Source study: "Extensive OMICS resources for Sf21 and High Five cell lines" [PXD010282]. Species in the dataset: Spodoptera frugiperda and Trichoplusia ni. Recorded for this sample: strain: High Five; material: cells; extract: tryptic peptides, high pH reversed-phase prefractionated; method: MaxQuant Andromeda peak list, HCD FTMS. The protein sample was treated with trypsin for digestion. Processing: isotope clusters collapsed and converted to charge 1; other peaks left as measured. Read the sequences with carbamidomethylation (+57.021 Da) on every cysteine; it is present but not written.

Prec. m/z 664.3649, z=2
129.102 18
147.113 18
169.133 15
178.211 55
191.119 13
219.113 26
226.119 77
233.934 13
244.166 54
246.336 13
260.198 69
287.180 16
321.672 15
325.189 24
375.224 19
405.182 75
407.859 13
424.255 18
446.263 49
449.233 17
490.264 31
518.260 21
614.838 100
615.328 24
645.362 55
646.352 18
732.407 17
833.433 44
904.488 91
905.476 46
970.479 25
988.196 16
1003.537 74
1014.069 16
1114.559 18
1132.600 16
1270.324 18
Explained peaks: y1 +K 147.113; y4 +TSN 449.233; y6 +PV 645.362; y8 +TS 833.433; y9 +A 904.488; y10 +V 1003.537; y12^2 +PQ 614.838; b3 +VPQ 325.189; b4 +V 424.255; y1-H2O 129.102; y11-NH3 1114.559; a2 169.133
Interpretation: VPQVATSPVTSNK
Est. probability: 99%
Calculated monoisotopic mass: 1326.7143 Da
Intensity explained: 40%
Bonds covered: 7 of 12
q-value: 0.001
Protein: Coiled-coil domain-containing protein 28A (LOC113494480, A0A7E5VK47)
Protein positions: 26-38
Observed mass: 1326.715 Da